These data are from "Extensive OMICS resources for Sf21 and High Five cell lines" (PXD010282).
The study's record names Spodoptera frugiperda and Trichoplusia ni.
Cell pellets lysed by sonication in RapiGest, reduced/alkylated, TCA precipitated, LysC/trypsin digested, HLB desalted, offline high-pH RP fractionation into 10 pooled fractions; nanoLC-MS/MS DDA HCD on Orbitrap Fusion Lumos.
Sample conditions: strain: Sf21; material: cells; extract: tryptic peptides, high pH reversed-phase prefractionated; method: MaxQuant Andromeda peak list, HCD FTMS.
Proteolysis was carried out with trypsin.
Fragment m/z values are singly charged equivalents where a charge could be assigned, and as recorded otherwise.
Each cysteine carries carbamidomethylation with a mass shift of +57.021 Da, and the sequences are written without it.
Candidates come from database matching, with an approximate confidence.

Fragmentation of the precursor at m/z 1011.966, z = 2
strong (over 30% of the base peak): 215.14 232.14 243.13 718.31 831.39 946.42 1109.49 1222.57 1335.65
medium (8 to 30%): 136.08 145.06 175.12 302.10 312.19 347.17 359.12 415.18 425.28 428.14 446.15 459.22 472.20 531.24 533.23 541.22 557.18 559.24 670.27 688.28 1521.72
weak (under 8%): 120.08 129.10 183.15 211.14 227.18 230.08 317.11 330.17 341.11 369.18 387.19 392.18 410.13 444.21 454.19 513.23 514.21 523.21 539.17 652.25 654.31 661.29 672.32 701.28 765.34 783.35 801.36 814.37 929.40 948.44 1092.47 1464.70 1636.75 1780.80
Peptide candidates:
1. LESGN[+0.9840]GEIIYDIGQGEDGR (99%)
Modifications: deamidation on N5 | Intensity explained: 80% | Backbone bonds with an ion: 16 of 18 | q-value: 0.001 | Neutral mass: 2021.917 Da
Peak identities: imm(Y) 136.08, SG internal 145.06, y1+ 175.12, a2+ 215.14, II internal 227.18, GN[+0.9840]G internal 230.08, y2+ 232.14, b2+ 243.13, N[+0.9840]GE internal 302.10, SGN[+0.9840]G internal 317.11, b3+ 330.17, y3+ 347.17, GN[+0.9840]GE internal 359.12, b4-H2O+ 369.18, b4+ 387.19, IYD internal 392.18, N[+0.9840]GEI internal 415.18, a6+ 531.24, y5+ 533.23, b6-H2O+ 541.22, b6+ 559.24, y6+ 661.29, b7-H2O+ 670.27, b7+ 688.28, y7-NH3+ 701.28, y7+ 718.31, b8-H2O+ 783.35, b8+ 801.36, y8-NH3+ 814.37, y8+ 831.39, y9-NH3+ 929.40, y9+ 946.42, y10+ 1109.49, y11+ 1222.57, y12+ 1335.65, y13+ 1464.70, y14+ 1521.72, y15+ 1636.75, y17+ 1780.80